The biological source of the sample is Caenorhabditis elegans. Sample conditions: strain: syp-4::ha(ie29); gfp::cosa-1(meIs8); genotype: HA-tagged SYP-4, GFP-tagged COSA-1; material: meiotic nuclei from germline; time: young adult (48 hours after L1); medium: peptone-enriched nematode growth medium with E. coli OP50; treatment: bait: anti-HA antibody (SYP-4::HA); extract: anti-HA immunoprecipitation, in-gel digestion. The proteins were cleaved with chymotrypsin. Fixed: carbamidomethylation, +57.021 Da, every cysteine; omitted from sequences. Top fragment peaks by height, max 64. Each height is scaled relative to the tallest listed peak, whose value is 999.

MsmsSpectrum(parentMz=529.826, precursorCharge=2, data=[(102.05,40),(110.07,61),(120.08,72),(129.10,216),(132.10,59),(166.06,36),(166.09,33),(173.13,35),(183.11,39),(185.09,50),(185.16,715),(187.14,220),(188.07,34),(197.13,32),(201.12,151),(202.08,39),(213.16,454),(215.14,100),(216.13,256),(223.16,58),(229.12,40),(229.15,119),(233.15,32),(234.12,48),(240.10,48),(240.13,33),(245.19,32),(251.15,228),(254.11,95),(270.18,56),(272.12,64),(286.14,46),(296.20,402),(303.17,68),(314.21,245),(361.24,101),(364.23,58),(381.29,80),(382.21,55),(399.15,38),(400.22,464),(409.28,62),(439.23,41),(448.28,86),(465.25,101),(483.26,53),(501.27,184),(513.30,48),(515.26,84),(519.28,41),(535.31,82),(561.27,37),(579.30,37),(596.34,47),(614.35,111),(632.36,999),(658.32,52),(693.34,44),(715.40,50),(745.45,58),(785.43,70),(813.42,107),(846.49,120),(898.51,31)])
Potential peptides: {"LVTLPSSKTL": "confident, 99%"}
Molecular formula: C48H87N11O15; Theoretical neutral mass: 1057.6383 Da; Share of listed intensity explained: 66%; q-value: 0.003; Precursor neutral mass: 1057.637 Da; Specificity: one end was not made by the enzyme; Stretches of unproven order: L1-V2
Marked peaks:
132.10 → y1
173.13 → int(VT-CO)
183.11 → int(VT-H2O)
185.09 → int(PS)
185.16 → a2
201.12 → int(VT)
213.16 → b2
215.14 → y2-H2O
216.13 → int(SK)
233.15 → y2
254.11 → int(PSS-H2O)
272.12 → int(PSS)
296.20 → b3-H2O
303.17 → int(SSK)
314.21 → b3
361.24 → y3
400.22 → int(PSSK)
409.28 → b4-H2O
448.28 → y4
501.27 → int(PSSKT)
535.31 → y5
614.35 → y6-H2O
632.36 → y6
745.45 → y7
846.49 → y8